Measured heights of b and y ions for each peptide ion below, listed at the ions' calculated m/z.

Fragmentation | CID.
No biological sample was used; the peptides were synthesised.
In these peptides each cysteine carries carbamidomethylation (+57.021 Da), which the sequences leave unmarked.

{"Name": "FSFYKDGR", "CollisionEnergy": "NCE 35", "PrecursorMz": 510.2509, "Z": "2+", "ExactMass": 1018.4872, "msms": [[175.1190,5,"y1"],[232.1404,100,"y2"],[235.1077,8,"b2"],[319.6665,2,"y5 2+"],[337.1708,1,"b5 2+"],[347.1674,17,"y3"],[382.1761,5,"b3"],[393.2007,69,"y6 2+"],[394.6843,2,"b6 2+"],[423.1951,1,"b7 2+"],[436.7167,45,"y7 2+"],[475.2623,31,"y4"],[545.2394,5,"b4"],[638.3256,42,"y5"],[673.3344,5,"b5"],[785.3940,24,"y6"],[788.3614,78,"b6"],[845.3828,2,"b7"],[872.4261,5,"y7"]]}

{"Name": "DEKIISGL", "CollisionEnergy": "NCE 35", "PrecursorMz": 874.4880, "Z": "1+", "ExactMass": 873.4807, "msms": [[276.1554,1,"y3"],[373.1718,15,"b3"],[389.2395,2,"y4"],[486.2558,84,"b4"],[502.3235,5,"y5"],[599.3399,100,"b5"],[630.4185,22,"y6"],[686.3719,47,"b6"],[743.3934,26,"b7"],[759.4611,37,"y7"]]}

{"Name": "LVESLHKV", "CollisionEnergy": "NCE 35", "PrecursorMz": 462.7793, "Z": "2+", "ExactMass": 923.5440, "msms": [[213.1598,38,"b2"],[246.1812,11,"y2"],[340.1923,1,"b6 2+"],[342.2024,4,"b3"],[356.7030,13,"y6 2+"],[383.2401,12,"y3"],[404.2398,48,"b7 2+"],[406.2372,19,"y7 2+"],[429.2344,3,"b4"],[496.3242,7,"y4"],[542.3184,1,"b5"],[583.3562,24,"y5"],[679.3774,12,"b6"],[712.3988,100,"y6"],[807.4723,8,"b7"],[811.4672,6,"y7"]]}

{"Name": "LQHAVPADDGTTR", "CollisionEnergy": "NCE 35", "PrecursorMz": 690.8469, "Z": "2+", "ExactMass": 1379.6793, "msms": [[379.2088,7,"b3"],[434.2358,7,"y4"],[450.2459,11,"b4"],[549.2627,54,"y5"],[570.2756,58,"y11 2+"],[664.2897,1,"y6"],[735.3268,1,"y7"],[832.3795,100,"y8"],[931.4479,22,"y9"],[947.4581,3,"b9"],[1002.4850,15,"y10"],[1139.5439,6,"y11"]]}

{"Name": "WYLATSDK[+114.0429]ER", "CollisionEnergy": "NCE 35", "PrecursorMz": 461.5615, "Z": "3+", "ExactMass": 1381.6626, "msms": [[175.1190,8,"y1"],[273.6534,19,"y3 2+"],[304.1616,25,"y2"],[331.1668,20,"y4 2+"],[350.1499,28,"b2"],[374.6828,48,"y5 2+"],[425.2067,28,"y6 2+"],[517.2673,100,"y8 2+"],[534.2711,5,"b4"],[540.2615,2,"b8 2+"],[546.2994,18,"y3"],[598.7990,61,"y9 2+"],[604.7828,2,"b9 2+"],[635.3188,14,"b5"],[661.3264,13,"y4"],[748.3584,11,"y5"],[837.3777,1,"b7"],[849.4061,3,"y6"],[920.4432,2,"y7"]]}

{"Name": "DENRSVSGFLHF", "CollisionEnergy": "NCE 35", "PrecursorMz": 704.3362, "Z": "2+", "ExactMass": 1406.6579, "msms": [[303.1452,21,"y2"],[416.2292,6,"y3"],[496.7253,3,"b9 2+"],[515.2208,3,"b4"],[525.2800,1,"y9 2+"],[553.2673,2,"b10 2+"],[563.2977,3,"y4"],[582.3015,18,"y10 2+"],[602.2529,3,"b5"],[620.3191,5,"y5"],[621.7968,51,"b11 2+"],[646.8228,18,"y11 2+"],[707.3511,4,"y6"],[788.3533,6,"b7"],[806.4196,2,"y7"],[845.3748,5,"b8"],[893.4516,4,"y8"],[992.4432,24,"b9"],[1105.5272,100,"b10"]]}

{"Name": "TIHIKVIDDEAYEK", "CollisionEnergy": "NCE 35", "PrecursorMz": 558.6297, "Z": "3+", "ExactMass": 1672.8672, "msms": [[215.1390,4,"b2"],[276.1554,1,"y2"],[352.1979,8,"b3"],[403.2683,4,"b7 2+"],[439.2187,4,"y3"],[460.7818,6,"b8 2+"],[465.2820,4,"b4"],[491.7218,3,"y8 2+"],[510.2558,7,"y4"],[518.2953,4,"b9 2+"],[541.2560,14,"y9 2+"],[593.3770,3,"b5"],[605.3035,6,"y10 2+"],[618.3351,3,"b11 2+"],[639.2985,7,"y5"],[661.8455,24,"y11 2+"],[692.4454,4,"b6"],[699.8668,3,"b12 2+"],[730.3750,100,"y12 2+"],[754.3254,10,"y6"],[764.3881,6,"b13 2+"],[869.3523,14,"y7"],[982.4364,4,"y8"],[1081.5048,3,"y9"],[1209.5997,3,"y10"]]}